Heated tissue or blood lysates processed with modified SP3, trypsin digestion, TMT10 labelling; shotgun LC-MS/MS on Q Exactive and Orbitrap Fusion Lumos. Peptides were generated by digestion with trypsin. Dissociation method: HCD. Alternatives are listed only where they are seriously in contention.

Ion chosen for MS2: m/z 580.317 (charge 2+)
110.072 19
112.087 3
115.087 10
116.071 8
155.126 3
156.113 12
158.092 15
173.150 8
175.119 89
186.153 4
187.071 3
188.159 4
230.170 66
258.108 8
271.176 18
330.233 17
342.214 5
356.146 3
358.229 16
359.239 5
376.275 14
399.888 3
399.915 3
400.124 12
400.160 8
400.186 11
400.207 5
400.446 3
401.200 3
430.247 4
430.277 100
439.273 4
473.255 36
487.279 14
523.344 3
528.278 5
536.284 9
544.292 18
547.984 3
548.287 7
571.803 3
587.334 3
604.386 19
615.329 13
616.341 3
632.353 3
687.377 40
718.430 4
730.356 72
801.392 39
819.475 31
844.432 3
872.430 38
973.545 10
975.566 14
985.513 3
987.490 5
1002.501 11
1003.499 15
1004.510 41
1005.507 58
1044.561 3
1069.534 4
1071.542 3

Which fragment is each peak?
y1 175.12, y3 359.24, y4 430.28, y6 616.34, y7 687.38, b1 358.23, b2 473.26, b3 544.29, b4 615.33, b5 730.36, b6 801.39, b7 872.43, b8 985.51, y1-NH3 158.09, y2-NH3 271.18, y3-NH3 342.21, y5-NH3 528.28, a1 330.23, a4 587.33, a7 844.43, prec-NH3^2 571.80, int DA 187.07, int DAA 258.11, Imm-R-NH3 112.09, cleaved tag 230.17

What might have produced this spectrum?
[TMT6plex]-QDAADAALR 0.99

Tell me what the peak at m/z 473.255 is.
Ion b2 is the peak at m/z 473.255: the first 2 residues (QD), charge 1+.

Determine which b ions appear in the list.
b1, b2, b3, b4, b5, b6, b7 and b8.

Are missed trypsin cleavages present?
No site was missed.